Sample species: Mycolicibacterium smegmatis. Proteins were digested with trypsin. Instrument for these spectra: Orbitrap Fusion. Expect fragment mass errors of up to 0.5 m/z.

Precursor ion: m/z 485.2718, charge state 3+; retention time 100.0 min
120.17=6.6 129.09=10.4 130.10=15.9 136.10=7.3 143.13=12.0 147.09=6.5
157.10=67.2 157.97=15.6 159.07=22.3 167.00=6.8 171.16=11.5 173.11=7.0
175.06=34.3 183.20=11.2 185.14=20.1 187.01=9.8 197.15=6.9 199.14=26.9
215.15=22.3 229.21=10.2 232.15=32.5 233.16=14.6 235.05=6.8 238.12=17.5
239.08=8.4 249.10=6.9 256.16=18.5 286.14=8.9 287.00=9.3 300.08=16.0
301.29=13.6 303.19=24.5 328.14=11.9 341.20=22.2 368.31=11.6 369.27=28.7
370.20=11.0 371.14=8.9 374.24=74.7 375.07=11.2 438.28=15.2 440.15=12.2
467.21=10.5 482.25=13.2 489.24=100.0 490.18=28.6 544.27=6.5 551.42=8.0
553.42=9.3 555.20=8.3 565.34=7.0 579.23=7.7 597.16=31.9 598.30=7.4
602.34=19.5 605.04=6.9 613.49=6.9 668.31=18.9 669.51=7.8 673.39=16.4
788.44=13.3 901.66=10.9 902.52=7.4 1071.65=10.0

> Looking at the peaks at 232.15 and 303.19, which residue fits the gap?
The separation is 71.04, consistent with alanine (A) at residue mass 71.04.

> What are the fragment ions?
175.06 (y1), 232.15 (y2), 303.19 (y3), 374.24 (y4), 489.24 (y5), 602.34 (y6), 673.39 (y7), 788.44 (y8), 1071.65 (y11), 185.14 (b2), 440.15 (b5), 553.42 (b6), 215.15 (y2-NH3), 286.14 (y3-NH3), 157.10 (a2 or y1-H2O), 375.07 (y4 iso1), 490.18 (y5 iso1)

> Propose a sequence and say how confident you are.
ALPTGILDALDAAGR
Reliability: 0.99
Alternative assignments: nothing close

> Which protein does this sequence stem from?
Glycine dehydrogenase (decarboxylating) (gcvP, A0QYF7), residues 43 to 57.

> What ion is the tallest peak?
The ion observed at m/z 489.24 is y5. It represents the last 5 residues (DAAGR), charge 1+.